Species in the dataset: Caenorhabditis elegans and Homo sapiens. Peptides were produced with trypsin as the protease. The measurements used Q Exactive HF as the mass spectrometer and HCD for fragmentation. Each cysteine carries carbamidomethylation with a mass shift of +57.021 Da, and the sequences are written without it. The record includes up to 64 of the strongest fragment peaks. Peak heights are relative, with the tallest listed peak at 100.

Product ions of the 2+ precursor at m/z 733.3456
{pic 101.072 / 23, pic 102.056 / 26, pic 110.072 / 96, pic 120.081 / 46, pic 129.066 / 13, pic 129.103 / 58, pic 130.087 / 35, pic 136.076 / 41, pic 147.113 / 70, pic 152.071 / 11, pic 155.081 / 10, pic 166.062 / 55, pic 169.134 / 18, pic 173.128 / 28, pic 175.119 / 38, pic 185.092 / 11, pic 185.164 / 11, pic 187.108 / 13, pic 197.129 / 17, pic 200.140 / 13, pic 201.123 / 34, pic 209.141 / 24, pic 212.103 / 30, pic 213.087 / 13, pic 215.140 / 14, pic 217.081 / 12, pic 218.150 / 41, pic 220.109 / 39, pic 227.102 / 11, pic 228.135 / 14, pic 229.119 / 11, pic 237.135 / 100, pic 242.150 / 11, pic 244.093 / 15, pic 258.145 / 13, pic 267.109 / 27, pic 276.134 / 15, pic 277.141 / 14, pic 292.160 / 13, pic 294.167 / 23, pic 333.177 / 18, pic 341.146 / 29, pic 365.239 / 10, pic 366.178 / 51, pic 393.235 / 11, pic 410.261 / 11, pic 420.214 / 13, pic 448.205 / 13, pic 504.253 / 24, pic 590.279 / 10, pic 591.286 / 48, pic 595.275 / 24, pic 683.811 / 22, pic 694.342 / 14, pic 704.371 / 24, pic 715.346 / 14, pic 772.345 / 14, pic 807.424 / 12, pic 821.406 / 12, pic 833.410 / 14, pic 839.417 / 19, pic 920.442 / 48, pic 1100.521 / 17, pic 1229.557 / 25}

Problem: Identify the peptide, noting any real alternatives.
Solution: VHEMFQVFDDAK
Confidence: confident

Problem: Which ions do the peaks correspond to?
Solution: [(101.072, "immonium Q"), (102.056, "immonium E"), (110.072, "immonium H"), (120.081, "immonium F"), (129.103, "y1-H2O"), (130.087, "y1-NH3"), (147.113, "y1"), (200.140, "y2-H2O"), (201.123, "y2-NH3"), (209.141, "a2"), (218.150, "y2"), (228.135, "internal-QV"), (237.135, "b2"), (267.109, "internal-HE"), (276.134, "internal-FQ"), (333.177, "y3"), (366.178, "b3"), (448.205, "y4"), (595.275, "y5"), (683.811, "y11++"), (694.342, "y6"), (772.345, "b6"), (1229.557, "y10")]

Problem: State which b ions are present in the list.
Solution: b2, b3 and b6.

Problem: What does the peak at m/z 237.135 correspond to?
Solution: m/z 237.135 is b2: the first 2 residues (VH), charge 1+.

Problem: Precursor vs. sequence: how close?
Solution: Error +4.0 ppm vs. calculated m/z 733.3427.